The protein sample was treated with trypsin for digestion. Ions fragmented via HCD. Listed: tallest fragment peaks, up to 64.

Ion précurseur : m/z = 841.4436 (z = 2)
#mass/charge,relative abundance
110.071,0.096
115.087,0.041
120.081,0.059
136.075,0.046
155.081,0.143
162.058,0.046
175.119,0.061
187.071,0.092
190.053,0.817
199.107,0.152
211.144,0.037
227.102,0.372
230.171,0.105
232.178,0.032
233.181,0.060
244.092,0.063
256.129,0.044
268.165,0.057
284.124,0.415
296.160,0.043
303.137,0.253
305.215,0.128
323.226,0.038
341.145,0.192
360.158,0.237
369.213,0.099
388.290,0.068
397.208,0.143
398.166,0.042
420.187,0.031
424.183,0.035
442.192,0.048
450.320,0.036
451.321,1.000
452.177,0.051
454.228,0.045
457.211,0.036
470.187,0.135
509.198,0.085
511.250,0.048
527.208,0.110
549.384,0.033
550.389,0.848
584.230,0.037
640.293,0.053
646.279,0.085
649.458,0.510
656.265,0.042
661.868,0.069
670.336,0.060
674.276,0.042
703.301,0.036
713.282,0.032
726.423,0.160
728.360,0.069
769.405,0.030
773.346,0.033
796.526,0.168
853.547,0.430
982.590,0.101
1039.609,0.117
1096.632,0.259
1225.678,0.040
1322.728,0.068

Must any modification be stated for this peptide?
Yes, the following: acetylation on the N-terminus, oxidation on M1 and a TMTpro tag on K13.

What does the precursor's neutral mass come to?
It comes to 1680.873 Da, via (m/z − 1.00728) × 2.

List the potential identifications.
(+42.01)-M(+15.99)LGPEGGEGFVVK(+304.21)
Conf.: confident

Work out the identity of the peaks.
y(1) +K(+304.21) = 451.32, y(2) +V = 550.39, y(3) +V = 649.46, y(4) +F = 796.53, y(5) +G = 853.55, y(6) +E = 982.59, y(7) +G = 1039.61, y(8) +G = 1096.63, y(9) +E = 1225.68, y(10) +P = 1322.73, y(10) 2+ = 661.87, b(1) +(+42.01)-M(+15.99) = 190.05, b(2) +L = 303.14, b(3) +G = 360.16, b(4) +P = 457.21, b(3)-CH4SO = 296.16, a(1) = 162.06, int GP = 155.08, int EG = 187.07, int PE-CO = 199.11, int PE = 227.10, int EGG = 244.09, int LGP = 268.17, int GPE = 284.12, int GPEG = 341.15, int LGPE = 397.21, int PEGGE = 470.19, int PEGGEG = 527.21, immonium F = 120.08, intact tag = 305.22

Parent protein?
Heterogeneous nuclear ribonucleoprotein F (HNRNPF, P52597), residues 2 to 14.